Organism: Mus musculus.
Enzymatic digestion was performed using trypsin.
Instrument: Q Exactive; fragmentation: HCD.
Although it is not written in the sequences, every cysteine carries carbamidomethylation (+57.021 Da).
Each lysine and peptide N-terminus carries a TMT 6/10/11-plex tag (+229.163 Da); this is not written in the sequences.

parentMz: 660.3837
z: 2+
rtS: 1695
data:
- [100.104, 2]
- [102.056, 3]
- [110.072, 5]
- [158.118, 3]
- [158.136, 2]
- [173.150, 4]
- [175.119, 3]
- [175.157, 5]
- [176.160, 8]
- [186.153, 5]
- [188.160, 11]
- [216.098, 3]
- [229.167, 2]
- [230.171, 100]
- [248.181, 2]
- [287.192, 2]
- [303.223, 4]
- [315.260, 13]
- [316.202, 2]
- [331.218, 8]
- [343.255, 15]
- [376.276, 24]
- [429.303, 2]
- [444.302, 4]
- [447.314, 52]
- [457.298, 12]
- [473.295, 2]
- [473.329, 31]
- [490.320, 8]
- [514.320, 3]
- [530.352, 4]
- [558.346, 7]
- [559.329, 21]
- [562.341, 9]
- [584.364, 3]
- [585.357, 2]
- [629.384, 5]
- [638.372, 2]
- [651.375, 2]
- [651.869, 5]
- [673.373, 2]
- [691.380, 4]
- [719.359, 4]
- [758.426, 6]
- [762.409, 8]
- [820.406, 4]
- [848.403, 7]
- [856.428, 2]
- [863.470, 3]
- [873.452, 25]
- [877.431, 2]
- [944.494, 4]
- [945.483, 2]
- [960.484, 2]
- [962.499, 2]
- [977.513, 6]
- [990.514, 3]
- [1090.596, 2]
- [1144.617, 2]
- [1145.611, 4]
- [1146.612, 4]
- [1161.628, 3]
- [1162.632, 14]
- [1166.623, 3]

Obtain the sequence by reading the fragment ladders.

From precursor m/z 660.3837 and charge 2+, the neutral mass comes to 1318.753 Da.

Take water plus a proton (19.018) as the start and read the y series from the C-terminus:
y1 376.276: +357.258 = K(+229.16)
y2 447.314: +71.038 = A
y3 562.341: +115.027 = D
y4 691.380: +129.039 = E
y6 863.470: +172.090 = a mass that would fit A + T
y7 977.513: +114.043 = N
Delta (MH+ - last y): 342.25 = L/I with the terminal +229.16

b ions in order from the N-terminus, measured from a proton (1.007):
b1 343.255: +342.248 = L/I with the terminal +229.16
b2 457.298: +114.043 = N
b3 558.346: +101.048 = T
b4 629.384: +71.038 = A
b5 758.426: +129.042 = E
b6 873.452: +115.026 = D
b7 944.494: +71.042 = A
Subtract the last b ion from the whole peptide (MH+, less water): 357.26 = K(+229.16)

Peptide: LNTAEDAK | calculated mass: 1318.750 Da. Telling L from I takes more than these masses.

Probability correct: 99%
Marked peaks: 102.056 [imm. E]; 216.098 [internal NT]; 230.171 [whole tag]; 315.260 [a1]; 343.255 [b1]; 376.276 [y1]; 429.303 [a2]; 447.314 [y2]; 457.298 [b2]; 530.352 [a3]; 558.346 [b3]; 562.341 [y3]; 629.384 [b4]; 651.375 [p-H2O(2+)]; 651.869 [p-NH3(2+)]; 673.373 [y4-H2O]; 691.380 [y4]; 758.426 [b5]; 856.428 [b6-NH3]; 863.470 [y6]; 873.452 [b6]; 944.494 [b7]; 960.484 [y7-NH3]; 977.513 [y7]
Looks chimeric with: TLDCEPK (2+), giving 444.302 [b2]; 473.329 [y2]; 559.329 [b3]; 719.359 [b4]; 848.403 [b5]; 877.431 [y5]; 990.514 [y6]